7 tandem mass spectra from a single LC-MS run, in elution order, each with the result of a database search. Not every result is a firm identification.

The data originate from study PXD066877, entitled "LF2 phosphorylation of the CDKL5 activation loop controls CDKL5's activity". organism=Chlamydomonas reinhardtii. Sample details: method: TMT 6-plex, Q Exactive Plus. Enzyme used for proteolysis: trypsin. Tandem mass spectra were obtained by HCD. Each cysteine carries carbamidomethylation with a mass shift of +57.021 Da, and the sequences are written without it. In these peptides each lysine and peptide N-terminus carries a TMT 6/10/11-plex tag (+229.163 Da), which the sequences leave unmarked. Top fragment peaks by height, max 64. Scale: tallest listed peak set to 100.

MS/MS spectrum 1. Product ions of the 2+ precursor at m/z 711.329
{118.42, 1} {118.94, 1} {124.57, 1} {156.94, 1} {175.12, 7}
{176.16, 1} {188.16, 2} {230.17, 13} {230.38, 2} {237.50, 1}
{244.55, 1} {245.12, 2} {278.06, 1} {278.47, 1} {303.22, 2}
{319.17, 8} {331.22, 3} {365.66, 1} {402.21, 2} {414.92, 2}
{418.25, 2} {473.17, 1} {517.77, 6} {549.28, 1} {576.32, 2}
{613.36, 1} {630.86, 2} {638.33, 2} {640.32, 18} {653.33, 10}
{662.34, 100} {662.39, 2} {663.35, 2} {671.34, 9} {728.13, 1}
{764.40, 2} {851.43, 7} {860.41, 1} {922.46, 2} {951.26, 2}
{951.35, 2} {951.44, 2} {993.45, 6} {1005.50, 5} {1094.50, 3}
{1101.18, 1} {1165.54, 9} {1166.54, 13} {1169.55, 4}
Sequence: TSGTSTSAT(ph)GSR
Conf.: 0.98
Other contenders: nothing close
Modifications: phosphorylation on T9
Chemical formula: C49[13C]4H94N16[15N]O26P
Theoretical neutral mass: 1420.6398 Da
Explained intensity: 60%
Protein match: Cilia- and flagella-associated protein 206 (CHLRE_04g230340v5, A0A2K3DUY6)
Position in protein: 391-402
Annotation: y(1) = 175.12, intact tag = 230.17, y(2)-NH3 = 245.12, a(1) = 303.22, y(3) = 319.17, b(1) = 331.22, y(4)-H3PO4 = 402.21, b(2) = 418.25, b(4) = 576.32, parent-H3PO4(2+) = 662.34, b(5) = 663.35, b(6) = 764.40, b(7) = 851.43, b(8) = 922.46, y(11)-H3PO4 = 993.45, b(9)-H3PO4 = 1005.50

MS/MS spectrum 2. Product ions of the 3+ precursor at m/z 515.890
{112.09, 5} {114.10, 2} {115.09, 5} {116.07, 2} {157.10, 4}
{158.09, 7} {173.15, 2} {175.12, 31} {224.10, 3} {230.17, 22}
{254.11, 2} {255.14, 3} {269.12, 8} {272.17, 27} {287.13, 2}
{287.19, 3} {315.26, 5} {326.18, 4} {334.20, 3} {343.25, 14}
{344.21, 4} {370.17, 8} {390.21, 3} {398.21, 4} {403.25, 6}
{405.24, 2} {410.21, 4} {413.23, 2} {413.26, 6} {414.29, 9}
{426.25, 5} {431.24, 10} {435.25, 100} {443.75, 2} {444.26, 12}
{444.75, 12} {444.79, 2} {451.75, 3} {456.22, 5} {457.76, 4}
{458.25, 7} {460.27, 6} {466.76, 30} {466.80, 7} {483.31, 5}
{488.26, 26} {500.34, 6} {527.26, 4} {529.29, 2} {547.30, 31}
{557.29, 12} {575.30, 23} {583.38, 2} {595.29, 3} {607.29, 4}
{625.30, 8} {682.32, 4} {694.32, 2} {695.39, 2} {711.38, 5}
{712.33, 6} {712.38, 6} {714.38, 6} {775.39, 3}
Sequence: GGSGSPSGGM(ox)SS(ph)PR
Conf.: 0.75
Other contenders: GGSGSPSGGM(ox)S(ph)SPR [0.15]; GGSGSPS(ph)GGM(ox)SSPR [0.10]
Positional isomers that this scan does not fully resolve.
Annotation under the best match: immonium R-NH3 = 112.09, y(1)-NH3 = 158.09, y(1) = 175.12, intact tag = 230.17, y(2)-NH3 = 255.14, y(2) = 272.17, b(1) = 287.19, b(2) = 344.21, a(3) = 403.25, b(3)-H2O = 413.23, b(3) = 431.24, a(4) = 460.27, b(4) = 488.26, a(5) = 547.30, b(5)-H2O = 557.29, b(5) = 575.30

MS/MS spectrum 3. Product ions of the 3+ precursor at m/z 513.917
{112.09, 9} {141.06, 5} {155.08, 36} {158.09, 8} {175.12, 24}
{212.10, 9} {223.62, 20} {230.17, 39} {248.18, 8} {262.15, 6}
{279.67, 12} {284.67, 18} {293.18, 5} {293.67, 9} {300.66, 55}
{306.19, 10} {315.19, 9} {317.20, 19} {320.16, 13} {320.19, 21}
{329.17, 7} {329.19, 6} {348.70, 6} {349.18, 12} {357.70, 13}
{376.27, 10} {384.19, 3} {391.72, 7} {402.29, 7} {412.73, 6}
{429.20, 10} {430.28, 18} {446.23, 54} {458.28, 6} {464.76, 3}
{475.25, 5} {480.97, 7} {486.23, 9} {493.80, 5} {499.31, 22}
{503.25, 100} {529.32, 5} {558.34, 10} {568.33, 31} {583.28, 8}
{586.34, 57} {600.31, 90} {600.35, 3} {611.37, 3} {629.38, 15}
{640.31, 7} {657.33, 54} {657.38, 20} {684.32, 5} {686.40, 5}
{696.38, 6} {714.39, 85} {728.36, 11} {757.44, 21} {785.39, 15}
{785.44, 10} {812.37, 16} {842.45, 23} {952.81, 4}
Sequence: SLS(ph)SAGAGPGPSSR
Conf.: 0.85
Other contenders: SLSS(ph)AGAGPGPSSR [0.10]
Positional isomers that this scan does not fully resolve.
Modifications: phosphorylation on S3
Chemical formula: C57[13C]4H104N18[15N]O25P
Theoretical neutral mass: 1538.7293 Da
Explained intensity: 76%
Protein match: Uncharacterized protein (CHLRE_01g034500v5, A0A2K3E742)
Position in protein: 3253-3266
Annotation under the best match: immonium R-NH3 = 112.09, int. GP = 155.08, y(1)-NH3 = 158.09, y(1) = 175.12, int. GPG = 212.10, y(4)(2+) = 223.62, intact tag = 230.17, y(2) = 262.15, y(6)(2+) = 300.66, b(1) = 317.20, y(7)-H2O(2+) = 320.16, y(7)(2+) = 329.17, y(3) = 349.18, y(9)-H2O(2+) = 384.19, a(2) = 402.29, y(4)-NH3 = 429.20, b(2) = 430.28, y(4) = 446.23, y(5)-NH3 = 486.23, b(3)-H3PO4 = 499.31, y(5) = 503.25, y(6)-NH3 = 583.28, b(4)-H3PO4 = 586.34, y(6) = 600.31, y(7)-NH3 = 640.31, y(7) = 657.33, b(5)-H3PO4 = 657.38, b(4) = 684.32, b(6)-H3PO4 = 714.39, y(8) = 728.36, y(9) = 785.39, b(7)-H3PO4 = 785.44, b(6) = 812.37, b(8)-H3PO4 = 842.45

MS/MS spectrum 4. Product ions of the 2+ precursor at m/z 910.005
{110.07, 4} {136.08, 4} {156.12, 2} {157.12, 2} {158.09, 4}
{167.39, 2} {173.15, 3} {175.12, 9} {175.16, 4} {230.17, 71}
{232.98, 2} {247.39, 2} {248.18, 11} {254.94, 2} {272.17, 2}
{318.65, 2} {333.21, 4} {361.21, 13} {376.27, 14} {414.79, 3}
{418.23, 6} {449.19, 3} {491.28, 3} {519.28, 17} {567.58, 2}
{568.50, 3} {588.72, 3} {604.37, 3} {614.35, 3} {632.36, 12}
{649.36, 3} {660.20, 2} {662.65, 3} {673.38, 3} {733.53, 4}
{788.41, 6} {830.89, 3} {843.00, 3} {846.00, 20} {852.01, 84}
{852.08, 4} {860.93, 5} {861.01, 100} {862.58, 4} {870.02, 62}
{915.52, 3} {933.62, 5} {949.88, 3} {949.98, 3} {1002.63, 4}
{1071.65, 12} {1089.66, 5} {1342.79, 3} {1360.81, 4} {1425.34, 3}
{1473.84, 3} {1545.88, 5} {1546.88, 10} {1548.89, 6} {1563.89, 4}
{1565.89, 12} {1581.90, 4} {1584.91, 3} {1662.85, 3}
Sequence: MGTLSS(ph)AEKK
Conf.: 0.80
Other contenders: MGTLS(ph)SAEKK [0.20]
Positional isomers that this scan does not fully resolve.
Protein match: Outer dynein arm protein 1 (ODA1, A8JF70)
Position in protein: 262-271
Annotation under the best match: intact tag = 230.17, a(1) = 333.21, b(1) = 361.21, y(1) = 376.27, b(2) = 418.23, a(3) = 491.28, b(3) = 519.28, a(4) = 604.37, b(4)-H2O = 614.35, b(4) = 632.36, b(9)-H3PO4(2+) = 673.38, y(2) = 733.53, b(6)-H3PO4 = 788.41, parent-H3PO4(2+) = 861.01, y(3) = 862.58, y(4) = 933.62, y(5)-H3PO4 = 1002.63, y(6)-H3PO4 = 1089.66, y(9)-H3PO4 = 1360.81

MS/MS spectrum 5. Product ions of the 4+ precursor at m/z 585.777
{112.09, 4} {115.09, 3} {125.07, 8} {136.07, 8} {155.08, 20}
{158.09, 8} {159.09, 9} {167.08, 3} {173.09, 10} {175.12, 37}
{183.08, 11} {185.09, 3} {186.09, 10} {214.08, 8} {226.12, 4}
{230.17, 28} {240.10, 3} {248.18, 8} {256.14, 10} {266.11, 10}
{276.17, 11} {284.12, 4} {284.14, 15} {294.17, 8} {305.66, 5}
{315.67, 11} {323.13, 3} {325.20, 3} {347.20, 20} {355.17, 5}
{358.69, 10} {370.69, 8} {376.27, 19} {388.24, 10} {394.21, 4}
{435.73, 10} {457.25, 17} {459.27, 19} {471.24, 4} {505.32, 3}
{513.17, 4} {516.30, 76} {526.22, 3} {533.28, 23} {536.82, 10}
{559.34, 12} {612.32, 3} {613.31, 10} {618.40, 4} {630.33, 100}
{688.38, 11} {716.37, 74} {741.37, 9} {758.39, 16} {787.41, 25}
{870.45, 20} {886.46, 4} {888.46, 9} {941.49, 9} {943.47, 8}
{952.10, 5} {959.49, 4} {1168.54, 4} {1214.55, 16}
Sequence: SAAGAEATAPS(ph)SSGQQPWATR
Conf.: 0.35
Other contenders: SAAGAEATAPSSS(ph)GQQPWATR [0.30]; SAAGAEATAPSS(ph)SGQQPWATR [0.30]
Positional isomers that this scan does not fully resolve.
Protein match: Uncharacterized protein (CHLRE_08g375050v5, A8IZF3)
Position in protein: 58-78
Annotation under the best match: immonium R-NH3 = 112.09, int. AT-H2O = 155.08, y(1)-NH3 = 158.09, immonium W = 159.09, int. AT = 173.09, y(1) = 175.12, int. GQ = 186.09, int. QP = 226.12, intact tag = 230.17, int. PW-CO = 256.14, y(2) = 276.17, int. PW = 284.14, y(5)(2+) = 315.67, y(3) = 347.20, int. PWA = 355.17, y(6)-H2O(2+) = 370.69, b(2) = 388.24, b(3) = 459.27, b(4) = 516.30, y(4) = 533.28, y(5)-H2O = 612.32, y(5)-NH3 = 613.31, y(5) = 630.33, a(6) = 688.38, b(6) = 716.37, y(6)-NH3 = 741.37, y(6) = 758.39, b(7) = 787.41, b(8)-H2O = 870.45, y(7) = 886.46, b(8) = 888.46, b(9)-H2O = 941.49, y(8) = 943.47, b(9) = 959.49

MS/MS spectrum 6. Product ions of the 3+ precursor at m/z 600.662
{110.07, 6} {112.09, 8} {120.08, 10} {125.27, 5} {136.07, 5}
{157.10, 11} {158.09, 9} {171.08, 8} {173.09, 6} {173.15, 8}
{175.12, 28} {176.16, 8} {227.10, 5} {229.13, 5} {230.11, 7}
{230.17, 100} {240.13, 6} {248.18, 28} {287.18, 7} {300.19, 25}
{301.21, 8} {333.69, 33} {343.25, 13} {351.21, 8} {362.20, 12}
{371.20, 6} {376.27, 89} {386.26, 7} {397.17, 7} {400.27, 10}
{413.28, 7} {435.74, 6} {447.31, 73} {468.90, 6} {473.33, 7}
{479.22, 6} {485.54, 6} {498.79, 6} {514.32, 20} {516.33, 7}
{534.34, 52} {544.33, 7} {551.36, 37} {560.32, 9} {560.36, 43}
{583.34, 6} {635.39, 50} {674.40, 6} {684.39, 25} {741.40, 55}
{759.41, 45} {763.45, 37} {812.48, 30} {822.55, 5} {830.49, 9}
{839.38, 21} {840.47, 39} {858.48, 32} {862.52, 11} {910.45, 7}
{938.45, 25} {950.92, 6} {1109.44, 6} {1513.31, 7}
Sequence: LGNS(ph)TGVVGATSAK
Conf.: 0.85
Other contenders: LGNST(ph)GVVGATSAK [0.10]
Positional isomers that this scan does not fully resolve.
Modifications: phosphorylation on S4
Chemical formula: C68[13C]8H133N18[15N]2O27P
Theoretical neutral mass: 1798.9596 Da
Explained intensity: 55%
Annotation under the best match: int. GV = 157.10, int. AT = 173.09, int. GAT = 230.11, intact tag = 230.17, b(1) = 343.25, y(1) = 376.27, b(2) = 400.27, y(2) = 447.31, b(3) = 514.32, y(3)-H2O = 516.33, y(3) = 534.34, b(4)-H3PO4 = 583.34, y(4) = 635.39, b(5)-H3PO4 = 684.39, b(6)-H3PO4 = 741.40, y(6) = 763.45, b(6) = 839.38, b(7)-H3PO4 = 840.47, y(7) = 862.52, a(7) = 910.45, b(7) = 938.45

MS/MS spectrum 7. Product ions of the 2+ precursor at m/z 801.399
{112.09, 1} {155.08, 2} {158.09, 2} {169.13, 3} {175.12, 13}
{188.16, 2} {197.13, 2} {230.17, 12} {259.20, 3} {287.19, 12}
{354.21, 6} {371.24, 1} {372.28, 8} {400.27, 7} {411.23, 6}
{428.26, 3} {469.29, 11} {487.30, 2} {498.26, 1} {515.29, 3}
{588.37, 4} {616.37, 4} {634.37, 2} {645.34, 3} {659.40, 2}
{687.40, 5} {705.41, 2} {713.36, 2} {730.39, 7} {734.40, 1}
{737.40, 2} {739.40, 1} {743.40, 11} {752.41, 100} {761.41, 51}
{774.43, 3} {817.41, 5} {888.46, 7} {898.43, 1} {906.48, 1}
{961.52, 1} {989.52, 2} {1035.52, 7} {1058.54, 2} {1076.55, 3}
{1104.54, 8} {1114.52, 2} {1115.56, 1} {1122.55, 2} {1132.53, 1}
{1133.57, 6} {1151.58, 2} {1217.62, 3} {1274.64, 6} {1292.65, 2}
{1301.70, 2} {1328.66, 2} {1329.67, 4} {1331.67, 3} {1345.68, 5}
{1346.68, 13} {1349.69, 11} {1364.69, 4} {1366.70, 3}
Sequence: GLS(ph)FASNTSGPVR
Conf.: 0.95
Other contenders: nothing close
Modifications: phosphorylation on S3
Chemical formula: C63[13C]4H110N18[15N]O24P
Theoretical neutral mass: 1600.7813 Da
Explained intensity: 60%
Protein match: Uncharacterized protein (CHLRE_06g308650v5, A0A2K3DRI4)
Position in protein: 445-457
Annotation: immonium R-NH3 = 112.09, int. GP = 155.08, y(1)-NH3 = 158.09, int. PV-CO = 169.13, y(1) = 175.12, int. PV = 197.13, intact tag = 230.17, a(1) = 259.20, b(1) = 287.19, y(3)-NH3 = 354.21, y(3) = 371.24, a(2) = 372.28, b(2) = 400.27, y(4)-NH3 = 411.23, y(4) = 428.26, b(3)-H3PO4 = 469.29, y(5)-NH3 = 498.26, y(5) = 515.29, b(4)-H3PO4 = 616.37, b(5)-H3PO4 = 687.40, y(7)-NH3 = 713.36, parent-H3PO4(2+) = 752.41, b(6)-H3PO4 = 774.43, y(8) = 817.41, b(8)-H3PO4 = 989.52, y(10) = 1035.52, b(9)-H3PO4 = 1076.55, y(11)-H3PO4 = 1104.54, b(10)-H3PO4 = 1133.57, y(12)-H3PO4 = 1217.62